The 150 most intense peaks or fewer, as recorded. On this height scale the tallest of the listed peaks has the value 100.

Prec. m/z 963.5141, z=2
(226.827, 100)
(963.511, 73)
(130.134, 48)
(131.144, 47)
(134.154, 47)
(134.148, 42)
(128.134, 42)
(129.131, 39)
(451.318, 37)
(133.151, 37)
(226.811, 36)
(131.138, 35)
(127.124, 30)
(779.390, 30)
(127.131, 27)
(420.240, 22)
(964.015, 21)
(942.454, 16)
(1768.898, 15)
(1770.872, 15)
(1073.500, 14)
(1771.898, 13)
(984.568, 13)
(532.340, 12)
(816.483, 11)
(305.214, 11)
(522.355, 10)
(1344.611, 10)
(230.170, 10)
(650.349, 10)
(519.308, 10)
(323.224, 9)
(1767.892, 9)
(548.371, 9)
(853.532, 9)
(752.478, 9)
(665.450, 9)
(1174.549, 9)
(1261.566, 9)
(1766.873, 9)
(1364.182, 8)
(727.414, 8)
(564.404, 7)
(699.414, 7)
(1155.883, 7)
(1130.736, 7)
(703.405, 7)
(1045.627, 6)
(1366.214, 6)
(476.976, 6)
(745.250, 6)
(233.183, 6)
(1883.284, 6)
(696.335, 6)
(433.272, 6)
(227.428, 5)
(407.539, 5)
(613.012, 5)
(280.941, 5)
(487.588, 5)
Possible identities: {"(+304.21)-DVMEYMTSTIK(+304.21)": 0.99}
Precursor mass error: +0.1 ppm
Matched intensity: 65%
Backbone bonds with an ion: 10 of 10
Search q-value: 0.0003
Order not shown by the fragments: none
Marked peaks:
127.124	tag reporter
127.131	tag reporter
128.134	tag reporter
129.131	tag reporter
130.134	tag reporter
131.138	tag reporter
131.144	tag reporter
133.151	tag reporter
134.148	tag reporter
134.154	tag reporter
305.214	tag ion
420.240	b1
451.318	y1
519.308	b2
564.404	y2
650.349	b3
665.450	y3
752.478	y4
779.390	b4
853.532	y5
942.454	b5
963.511	prec++
964.015	prec++ isotope
984.568	y6
1073.500	b6
1174.549	b7
1261.566	b8
1344.611	b9-H2O

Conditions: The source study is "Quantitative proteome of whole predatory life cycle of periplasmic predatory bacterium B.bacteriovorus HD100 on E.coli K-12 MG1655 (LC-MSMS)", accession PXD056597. This sample is of Bdellovibrio bacteriovorus HD100 origin. The sample: strain: HD100 and K-12 MG1655; material: cell pellet; genotype: wild type; medium: Ca/HEPES buffer. The protein sample was treated with trypsin for digestion. The mass spectrometer was Orbitrap Fusion Lumos.